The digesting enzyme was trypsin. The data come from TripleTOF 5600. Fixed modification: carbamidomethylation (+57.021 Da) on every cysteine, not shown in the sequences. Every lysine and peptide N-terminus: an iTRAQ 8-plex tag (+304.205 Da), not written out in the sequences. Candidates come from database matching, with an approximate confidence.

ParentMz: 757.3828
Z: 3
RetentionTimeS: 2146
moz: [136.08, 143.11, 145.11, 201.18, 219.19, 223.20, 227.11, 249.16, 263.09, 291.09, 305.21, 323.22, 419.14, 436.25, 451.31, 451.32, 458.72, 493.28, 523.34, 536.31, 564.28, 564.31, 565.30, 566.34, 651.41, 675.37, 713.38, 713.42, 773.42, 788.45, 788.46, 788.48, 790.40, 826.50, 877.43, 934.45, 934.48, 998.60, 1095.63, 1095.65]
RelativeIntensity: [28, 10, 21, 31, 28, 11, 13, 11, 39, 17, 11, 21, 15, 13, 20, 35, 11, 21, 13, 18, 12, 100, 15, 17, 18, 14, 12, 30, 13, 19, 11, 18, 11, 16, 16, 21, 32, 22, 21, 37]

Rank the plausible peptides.
MGAPESGM[Oxidation]AEYLFDK, 0.99

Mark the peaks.
564.31 b3
451.32 y1
713.42 y3
136.08 Y immonium
493.28 b2
934.45 b7
536.31 a3
566.34 y2
826.50 y4
877.43 b6
436.25 b1
790.40 b5

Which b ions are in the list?
b1, b2, b3, b5, b6 and b7.

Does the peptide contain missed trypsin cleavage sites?
Count: 0.